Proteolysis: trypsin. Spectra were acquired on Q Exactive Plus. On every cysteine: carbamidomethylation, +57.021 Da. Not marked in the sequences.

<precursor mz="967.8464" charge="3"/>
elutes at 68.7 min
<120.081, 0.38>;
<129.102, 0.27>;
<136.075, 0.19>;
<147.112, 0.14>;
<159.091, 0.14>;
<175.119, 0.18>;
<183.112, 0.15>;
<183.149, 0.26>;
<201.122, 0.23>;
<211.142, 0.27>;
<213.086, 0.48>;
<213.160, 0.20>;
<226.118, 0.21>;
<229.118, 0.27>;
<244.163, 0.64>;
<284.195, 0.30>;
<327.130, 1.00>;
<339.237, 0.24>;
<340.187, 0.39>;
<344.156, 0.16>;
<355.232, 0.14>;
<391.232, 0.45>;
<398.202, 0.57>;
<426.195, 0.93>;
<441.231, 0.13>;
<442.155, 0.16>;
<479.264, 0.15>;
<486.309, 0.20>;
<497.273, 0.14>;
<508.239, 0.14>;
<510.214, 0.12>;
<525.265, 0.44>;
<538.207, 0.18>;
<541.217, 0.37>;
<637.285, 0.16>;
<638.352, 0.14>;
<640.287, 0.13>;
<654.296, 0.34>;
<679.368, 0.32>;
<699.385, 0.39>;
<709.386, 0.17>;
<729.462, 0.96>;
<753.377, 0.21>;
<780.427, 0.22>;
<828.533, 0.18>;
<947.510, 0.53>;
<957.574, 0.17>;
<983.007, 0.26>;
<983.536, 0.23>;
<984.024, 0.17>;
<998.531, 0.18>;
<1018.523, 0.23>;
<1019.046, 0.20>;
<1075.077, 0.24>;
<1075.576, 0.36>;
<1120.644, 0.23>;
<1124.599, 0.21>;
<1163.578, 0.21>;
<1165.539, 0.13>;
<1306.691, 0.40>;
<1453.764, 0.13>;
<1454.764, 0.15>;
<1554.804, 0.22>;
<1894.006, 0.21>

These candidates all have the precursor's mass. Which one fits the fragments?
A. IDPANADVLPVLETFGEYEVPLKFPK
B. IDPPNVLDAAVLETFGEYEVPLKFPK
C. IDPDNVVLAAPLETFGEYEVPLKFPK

Select C (IDPDNVVLAAPLETFGEYEVPLKFPK).

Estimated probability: 0.99
Fragment ions:
internal PDN: 327.130
y(6): 729.462
internal PDNV: 426.195
y(2): 244.163
y(16)^2: 947.510
internal DP: 213.086
y(3): 391.232
internal PDNVV: 525.265
y(11): 1306.691
internal PLE: 340.187
immonium F: 120.081
y(19)^2+i: 1075.576
b(6): 654.296
internal VLA: 284.195
internal PL: 211.142
b(2): 229.118
y(1)-18: 129.102
y(17)^2: 983.007
internal PL-28: 183.149
internal PLK: 339.237
y(19)^2: 1075.077
y(9): 1120.644
y(18)^2: 1018.523
a(2): 201.122
y(13): 1554.804
y(16): 1894.006
b(7): 753.377
y(20)^2: 1124.599
internal VL: 213.160
immonium Y: 136.075
b(5)-17: 538.207
y(7): 828.533
y(8): 957.574
b(6)-17: 637.285
internal DPDN: 442.155
y(12)+i: 1454.764
y(1): 147.112
internal VLAA: 355.232
y(12): 1453.764
internal PLET: 441.231